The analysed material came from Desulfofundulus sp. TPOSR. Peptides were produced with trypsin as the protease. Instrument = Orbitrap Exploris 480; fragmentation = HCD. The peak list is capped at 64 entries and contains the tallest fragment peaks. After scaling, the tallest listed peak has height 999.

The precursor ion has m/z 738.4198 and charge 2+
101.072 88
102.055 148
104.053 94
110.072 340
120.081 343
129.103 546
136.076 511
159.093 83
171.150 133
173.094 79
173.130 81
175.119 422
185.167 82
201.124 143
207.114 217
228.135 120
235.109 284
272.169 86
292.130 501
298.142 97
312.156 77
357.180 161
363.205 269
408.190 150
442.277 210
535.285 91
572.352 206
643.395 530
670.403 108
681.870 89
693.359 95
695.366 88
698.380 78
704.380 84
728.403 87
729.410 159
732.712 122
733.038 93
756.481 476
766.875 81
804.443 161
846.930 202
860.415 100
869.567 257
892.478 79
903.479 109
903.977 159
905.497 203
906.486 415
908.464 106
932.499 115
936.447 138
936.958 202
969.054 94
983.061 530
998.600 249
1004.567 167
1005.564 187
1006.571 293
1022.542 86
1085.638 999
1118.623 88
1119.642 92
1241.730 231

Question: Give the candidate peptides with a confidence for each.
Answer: {"YAGVSELLANALVR": "secure"}

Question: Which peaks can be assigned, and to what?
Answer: 175.12 = y1+ +R | 572.35 = y5+ | 643.40 = y6+ +A | 756.48 = y7+ +L | 869.57 = y8+ +L | 998.60 = y9+ +E | 1085.64 = y10+ +S | 1241.73 = y12+ +GV | 235.11 = b2+ +YA | 292.13 = b3+ +G | 207.11 = a2+ | 729.41 = precursor-H2O++ | 228.14 = internal-AGV | 102.06 = imm. E | 136.08 = imm. Y

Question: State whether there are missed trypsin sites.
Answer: Missed cleavages: none.

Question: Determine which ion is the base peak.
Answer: The peak at m/z 1085.638 is assigned to y10+, which represents the last 10 residues (SELLANALVR), charge 1+.

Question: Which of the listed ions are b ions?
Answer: b2 and b3.

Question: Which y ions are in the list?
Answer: y1, y5, y6, y7, y8, y9, y10 and y12.